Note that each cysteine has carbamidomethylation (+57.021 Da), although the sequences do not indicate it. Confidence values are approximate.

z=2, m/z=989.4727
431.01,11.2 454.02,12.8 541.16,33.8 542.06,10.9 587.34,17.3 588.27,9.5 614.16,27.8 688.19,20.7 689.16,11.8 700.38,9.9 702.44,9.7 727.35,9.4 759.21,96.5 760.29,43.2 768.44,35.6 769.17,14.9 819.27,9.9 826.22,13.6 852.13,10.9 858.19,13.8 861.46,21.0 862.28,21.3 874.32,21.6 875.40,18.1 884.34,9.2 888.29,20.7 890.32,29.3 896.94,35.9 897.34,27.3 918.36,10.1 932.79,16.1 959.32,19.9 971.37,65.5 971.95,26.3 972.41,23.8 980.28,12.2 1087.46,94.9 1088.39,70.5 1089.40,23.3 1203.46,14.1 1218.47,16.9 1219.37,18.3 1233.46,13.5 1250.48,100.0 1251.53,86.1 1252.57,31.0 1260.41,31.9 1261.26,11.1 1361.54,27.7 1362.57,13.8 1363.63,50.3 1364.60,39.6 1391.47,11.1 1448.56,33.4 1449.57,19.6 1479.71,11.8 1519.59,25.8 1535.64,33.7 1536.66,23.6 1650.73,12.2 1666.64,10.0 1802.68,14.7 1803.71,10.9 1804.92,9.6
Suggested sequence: IPTFASTGDEAEGDVAIER (prob. 99%)
Modified residues: none
Elemental formula: C84H132N22O33
Theoretical neutral mass: 1976.9327 Da
Precursor mass error: -0.9 ppm
Intensity explained: 35%
Matched peaks: 587.34 y5, 700.38 b7-H2O, 759.21 y7, 760.29 y7 iso1, 884.34 y17++, 888.29 y8, 890.32 b9, 932.79 y18++, 959.32 y9, 980.28 precursor-H2O++, 1088.39 y10, 1089.40 y10 iso1, 1203.46 y11, 1219.37 b12, 1260.41 y12, 1261.26 y12 iso1, 1361.54 y13, 1362.57 y13 iso1, 1391.47 b14, 1448.56 y14, 1449.57 y14 iso1, 1519.59 y15, 1666.64 y16

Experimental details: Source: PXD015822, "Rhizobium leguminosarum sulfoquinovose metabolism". Sampled organism(s): Rhizobium cf. leguminosarum. Conditions of this sample: material: whole cell lysate; treatment: sulfoquinovose. Peptides were generated by digestion with trypsin. Spectra were acquired by CID fragmentation; the instrument was LTQ Orbitrap Elite. Expect fragment mass errors of up to 0.5 m/z.